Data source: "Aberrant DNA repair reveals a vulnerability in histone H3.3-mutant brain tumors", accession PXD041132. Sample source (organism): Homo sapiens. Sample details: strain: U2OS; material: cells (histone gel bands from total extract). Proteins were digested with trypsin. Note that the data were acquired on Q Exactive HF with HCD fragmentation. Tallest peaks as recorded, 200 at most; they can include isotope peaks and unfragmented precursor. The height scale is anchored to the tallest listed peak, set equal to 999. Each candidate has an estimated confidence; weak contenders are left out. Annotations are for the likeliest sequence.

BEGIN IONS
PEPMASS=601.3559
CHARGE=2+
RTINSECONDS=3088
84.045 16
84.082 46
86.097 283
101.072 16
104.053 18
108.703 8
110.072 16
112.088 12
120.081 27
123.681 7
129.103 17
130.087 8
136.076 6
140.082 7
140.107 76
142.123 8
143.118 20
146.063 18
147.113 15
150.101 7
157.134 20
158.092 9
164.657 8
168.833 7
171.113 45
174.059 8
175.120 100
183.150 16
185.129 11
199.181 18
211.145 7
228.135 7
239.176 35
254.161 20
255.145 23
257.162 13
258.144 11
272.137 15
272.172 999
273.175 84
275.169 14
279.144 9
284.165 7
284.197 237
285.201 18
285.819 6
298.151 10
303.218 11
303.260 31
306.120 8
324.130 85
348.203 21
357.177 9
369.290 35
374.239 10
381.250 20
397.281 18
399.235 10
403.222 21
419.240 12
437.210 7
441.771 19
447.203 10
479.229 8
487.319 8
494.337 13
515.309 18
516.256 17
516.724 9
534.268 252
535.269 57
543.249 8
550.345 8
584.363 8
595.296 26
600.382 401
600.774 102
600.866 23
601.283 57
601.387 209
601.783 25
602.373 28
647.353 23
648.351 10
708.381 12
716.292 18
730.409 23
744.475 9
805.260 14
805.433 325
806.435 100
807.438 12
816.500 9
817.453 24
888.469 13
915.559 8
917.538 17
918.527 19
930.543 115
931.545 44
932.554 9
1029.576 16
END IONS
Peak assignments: 175.120 = y1; 272.172 = y2; 595.296 = y5; 298.151 = y5++; 708.381 = y6; 805.433 = y7; 403.222 = y7++; 918.527 = y8; 171.113 = b2; 284.197 = b3; 397.281 = b4; 494.337 = b5; 744.475 = b7; 930.543 = b9; 158.092 = y1-NH3; 254.161 = y2-H2O; 255.145 = y2-NH3; 143.118 = a2; 369.290 = a4; 183.150 = internal-IP-CO; 211.145 = internal-IP; 324.130 = internal-HAD; 348.203 = internal-PIH; 381.250 = internal-GLIP; 419.240 = internal-PIHA; 534.268 = internal-PIHAD; 86.097 = imm. L/I; 110.072 = imm. H; 112.088 = imm. R-NH3; 273.175 = y2 isotope; 285.201 = b3 isotope; 535.269 = internal-PIHAD isotope; 806.435 = y7 isotope; 807.438 = y7 2nd isotope; 931.545 = b9 isotope; 932.554 = b9 2nd isotope
Putative peptide: LGLIPIHADPR - 99%
Mods: none
Bond coverage: 8 of 10
Source protein: DNA-directed RNA polymerases I and III subunit RPAC1 (POLR1C, O15160)
Location: 110-120
Observed mass: 1200.697 Da